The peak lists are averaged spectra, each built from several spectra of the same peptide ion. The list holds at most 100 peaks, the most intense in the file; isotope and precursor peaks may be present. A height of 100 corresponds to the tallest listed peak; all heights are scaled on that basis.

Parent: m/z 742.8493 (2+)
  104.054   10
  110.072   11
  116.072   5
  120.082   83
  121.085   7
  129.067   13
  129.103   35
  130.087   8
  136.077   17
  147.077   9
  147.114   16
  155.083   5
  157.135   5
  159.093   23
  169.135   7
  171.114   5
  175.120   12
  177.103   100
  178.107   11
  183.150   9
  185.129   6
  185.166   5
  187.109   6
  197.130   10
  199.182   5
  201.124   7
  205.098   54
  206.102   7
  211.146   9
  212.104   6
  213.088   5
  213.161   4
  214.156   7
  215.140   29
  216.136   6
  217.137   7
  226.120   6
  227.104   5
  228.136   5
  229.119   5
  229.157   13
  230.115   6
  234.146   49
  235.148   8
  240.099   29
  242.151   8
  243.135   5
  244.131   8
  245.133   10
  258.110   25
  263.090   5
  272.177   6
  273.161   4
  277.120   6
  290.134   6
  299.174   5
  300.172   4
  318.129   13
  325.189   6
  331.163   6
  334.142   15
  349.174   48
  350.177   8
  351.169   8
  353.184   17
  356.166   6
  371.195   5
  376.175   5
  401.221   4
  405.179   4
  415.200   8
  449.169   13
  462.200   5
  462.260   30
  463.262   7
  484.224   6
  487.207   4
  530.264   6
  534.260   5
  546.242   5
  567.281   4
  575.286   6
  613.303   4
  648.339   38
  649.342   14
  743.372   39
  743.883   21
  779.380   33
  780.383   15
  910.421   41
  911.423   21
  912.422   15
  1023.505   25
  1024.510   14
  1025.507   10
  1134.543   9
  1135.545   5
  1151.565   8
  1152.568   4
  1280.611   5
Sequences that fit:
* GFEQLMMWIDSK [secure, 99%]
Modified residues: none
Elemental formula: C67H101N15O19S2
Matched intensity: 74%
Order not shown by the fragments: G1-F2
Peak assignments: [(104.054, "M immonium"), (120.082, "F immonium"), (121.085, "F immonium M+1"), (129.103, "y1-18"), (130.087, "y1-17"), (147.114, "y1"), (159.093, "W immonium"), (177.103, "a2"), (178.107, "a2 M+1"), (201.124, "ID-28 internal"), (205.098, "b2"), (206.102, "b2 M+1"), (214.156, "QL-28 internal"), (216.136, "y2-18"), (217.137, "LM-28 internal"), (229.119, "ID internal"), (230.115, "EQ-28 internal"), (234.146, "y2"), (235.148, "y2 M+1"), (240.099, "EQ-18 internal"), (242.151, "QL internal"), (245.133, "LM internal"), (258.110, "EQ internal"), (263.090, "MM internal"), (272.177, "WI-28 internal"), (277.120, "FE internal"), (290.134, "MW-28 internal"), (300.172, "WI internal"), (318.129, "MW internal"), (331.163, "y3-18"), (334.142, "b3"), (349.174, "y3"), (350.177, "y3 M+1"), (353.184, "EQL-18 internal"), (371.195, "EQL internal"), (376.175, "LMM internal"), (405.179, "FEQ internal"), (415.200, "WID internal"), (449.169, "MMW internal"), (462.200, "b4"), (462.260, "y4"), (463.262, "y4 M+1"), (546.242, "MWID internal"), (567.281, "y9-18(2+)"), (575.286, "b5"), (648.339, "y5"), (649.342, "y5 M+1"), (779.380, "y6"), (780.383, "y6 M+1"), (910.421, "y7"), (911.423, "y7 M+1"), (912.422, "y7 M+2"), (1023.505, "y8"), (1024.510, "y8 M+1"), (1025.507, "y8 M+2"), (1134.543, "y9-17"), (1135.545, "y9-17 M+1"), (1151.565, "y9"), (1152.568, "y9 M+1"), (1280.611, "y10")]

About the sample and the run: Sample source (organism): Escherichia coli. Fragmentation used: HCD.